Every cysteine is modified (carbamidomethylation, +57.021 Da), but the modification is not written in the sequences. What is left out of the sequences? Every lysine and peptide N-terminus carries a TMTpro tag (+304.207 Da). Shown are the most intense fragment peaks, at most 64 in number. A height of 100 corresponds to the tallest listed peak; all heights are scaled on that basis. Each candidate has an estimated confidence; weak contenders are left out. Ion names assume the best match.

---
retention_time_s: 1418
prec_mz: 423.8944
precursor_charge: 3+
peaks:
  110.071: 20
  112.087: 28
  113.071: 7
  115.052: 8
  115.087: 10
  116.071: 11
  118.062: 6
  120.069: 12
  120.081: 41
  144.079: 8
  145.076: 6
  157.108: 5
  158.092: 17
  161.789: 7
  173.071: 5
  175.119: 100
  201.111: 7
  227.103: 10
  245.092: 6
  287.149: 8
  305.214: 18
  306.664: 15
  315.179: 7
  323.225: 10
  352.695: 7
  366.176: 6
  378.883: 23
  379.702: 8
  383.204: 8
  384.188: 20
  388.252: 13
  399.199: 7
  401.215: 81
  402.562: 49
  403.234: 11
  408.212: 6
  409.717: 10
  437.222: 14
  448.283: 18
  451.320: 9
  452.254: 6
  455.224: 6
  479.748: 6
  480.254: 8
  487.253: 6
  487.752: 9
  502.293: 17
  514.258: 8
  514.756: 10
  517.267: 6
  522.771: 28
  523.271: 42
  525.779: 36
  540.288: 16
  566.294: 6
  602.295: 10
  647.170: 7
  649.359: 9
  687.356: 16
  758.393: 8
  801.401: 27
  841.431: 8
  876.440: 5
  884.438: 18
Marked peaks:
175.119 y1
401.215 y3
201.111 y3^2
352.695 y5^2
409.717 y6^2
452.254 b1
566.294 b2
157.108 y1-18
158.092 y1-17
383.204 y3-18
384.188 y3-17
540.288 y4-17
687.356 y5-17
801.401 y6-17
502.293 b2-64
649.359 b3-64
402.562 parent-64^3
112.087 imm. R-17
120.081 imm. F
305.214 tag ion
Suggested sequence: M(+15.99)NFRPER (confident)
Modified residues: oxidation on M1 | Calculated mass: 1268.6620 Da | Precursor error: -0.5 ppm | Cleavages seen: 4 of 6 | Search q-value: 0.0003 | Source protein: Prolyl endopeptidase-like (PREPL, Q4J6C6) | Protein positions: 488-494 | Taxon: Homo sapiens | Precursor neutral mass: 1268.661 Da

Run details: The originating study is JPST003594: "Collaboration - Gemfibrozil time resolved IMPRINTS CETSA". Species: Homo sapiens. Time-resolved IMPRINTS-CETSA (thermal shift proteomics) study of PC3 prostate cancer cells treated with 1 mM gemfibrozil, to find proteins whose thermal stability changes over time after treatment. DMSO control and four treatment times (30 min, 2 h, 6 h, 12 h) in three biological replicates were TMT16-multiplexed per heating temperature and fractionated before LC-MS. Experimental condition: strain: PC3; fraction: 12. Cleavage enzyme: trypsin. Fragmentation by HCD; spectra measured on Q Exactive.